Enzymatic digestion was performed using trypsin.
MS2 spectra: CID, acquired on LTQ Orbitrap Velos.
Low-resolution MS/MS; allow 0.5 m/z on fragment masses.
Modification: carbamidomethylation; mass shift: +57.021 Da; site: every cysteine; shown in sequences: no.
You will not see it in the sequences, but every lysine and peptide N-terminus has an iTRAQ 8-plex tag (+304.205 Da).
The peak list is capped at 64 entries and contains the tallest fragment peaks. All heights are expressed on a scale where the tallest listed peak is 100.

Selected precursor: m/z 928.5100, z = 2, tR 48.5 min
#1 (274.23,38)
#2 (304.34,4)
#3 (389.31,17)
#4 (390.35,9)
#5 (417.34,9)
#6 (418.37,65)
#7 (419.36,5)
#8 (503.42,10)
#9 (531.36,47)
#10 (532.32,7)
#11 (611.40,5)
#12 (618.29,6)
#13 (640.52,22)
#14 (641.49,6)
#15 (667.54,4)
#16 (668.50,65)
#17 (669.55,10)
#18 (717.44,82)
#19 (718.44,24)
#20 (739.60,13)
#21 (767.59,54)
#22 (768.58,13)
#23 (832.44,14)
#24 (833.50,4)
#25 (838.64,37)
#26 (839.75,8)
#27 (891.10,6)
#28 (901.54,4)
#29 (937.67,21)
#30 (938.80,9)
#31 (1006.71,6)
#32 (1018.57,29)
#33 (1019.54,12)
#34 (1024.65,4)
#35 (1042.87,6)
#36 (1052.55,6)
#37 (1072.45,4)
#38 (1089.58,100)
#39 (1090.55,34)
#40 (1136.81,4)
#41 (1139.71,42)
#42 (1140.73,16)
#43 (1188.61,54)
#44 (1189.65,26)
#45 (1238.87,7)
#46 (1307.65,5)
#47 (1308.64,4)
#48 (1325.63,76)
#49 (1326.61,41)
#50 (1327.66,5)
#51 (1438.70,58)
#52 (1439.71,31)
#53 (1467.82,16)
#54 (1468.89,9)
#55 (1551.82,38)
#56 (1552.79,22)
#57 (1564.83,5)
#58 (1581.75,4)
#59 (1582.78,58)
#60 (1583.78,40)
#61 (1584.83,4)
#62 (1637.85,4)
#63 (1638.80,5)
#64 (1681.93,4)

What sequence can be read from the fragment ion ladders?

Taking the precursor at m/z 928.5100 with its charge of 2+, we get a neutral mass of 1855.005 Da.

y-ion series, C-terminus onward, starting at 19.018 (water plus a proton):
y2 274.23: +255.21 = a gap that could be R + V
y3 389.31: +115.08 = D
y5 618.29: +228.98 = a gap that could be D + N, or Q + T
y6 717.44: +99.15 = V
y7 832.44: +115.00 = D
y ion 1018.57: +186.13 = a gap that could be W, or A + D, or E + G, or S + V
y ion 1089.58: +71.01 = A
y ion 1188.61: +99.03 = V
y ion 1325.63: +137.02 = H
y ion 1438.70: +113.07 = L/I
Delta (MH+ - last y): 417.31 = L/I with the terminal +304.21

b series (read from the N-terminus; start 1.007, a proton):
b1 418.37: +417.36 = L/I with the terminal +304.21
b2 531.36: +112.99 = L/I
b3 668.50: +137.14 = H
b4 767.59: +99.09 = V
b5 838.64: +71.05 = A
b6 937.67: +99.03 = V
b7 1024.65: +86.98 = S
b8 1139.71: +115.06 = D
b9 1238.87: +99.16 = V
b11 1467.82: +228.95 = a gap that could be D + N, or Q + T
b12 1582.78: +114.96 = D
b13 1681.93: +99.15 = V
End of the b ladder to MH+ - H2O: 156.07 = R

Partial sequence: LLHVAVSDV(228.95 Da)DVR. L stands for leucine or isoleucine, which have the same mass.

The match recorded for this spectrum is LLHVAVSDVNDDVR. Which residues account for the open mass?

ND weighs 229.070, for the gap of 228.95.
Calculated mass 1855.011 Da; observed 1855.005 Da.

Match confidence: very high, 99%
Labelled peaks:
ion	m/z
y10	1089.58
y6	717.44
y12	1325.63
b3	668.50
b1	418.37
b12	1582.78
y13	1438.70
b4	767.59
y11	1188.61
b2	531.36
b8	1139.71
y12 isotope	1326.61
b12 isotope	1583.78
y2	274.23
b5	838.64
y10 isotope	1090.55
y13 isotope	1439.71
y9	1018.57
y11 isotope	1189.65
y6 isotope	718.44
a3	640.52
b6	937.67
y3	389.31
b8 isotope	1140.73
b11	1467.82
y7	832.44
a4	739.60
b4 isotope	768.58
y9 isotope	1019.54
b3 isotope	669.55
a2	503.42
b6 isotope	938.80
b11 isotope	1468.89
b5 isotope	839.75
b9	1238.87
b2 isotope	532.32
y5	618.29
b7-H2O	1006.71
b1 isotope	419.36
y12-H2O	1307.65
b12-H2O	1564.83
b13	1681.93
y7 isotope	833.50
y8-H2O	901.54
b7	1024.65
y10-NH3	1072.45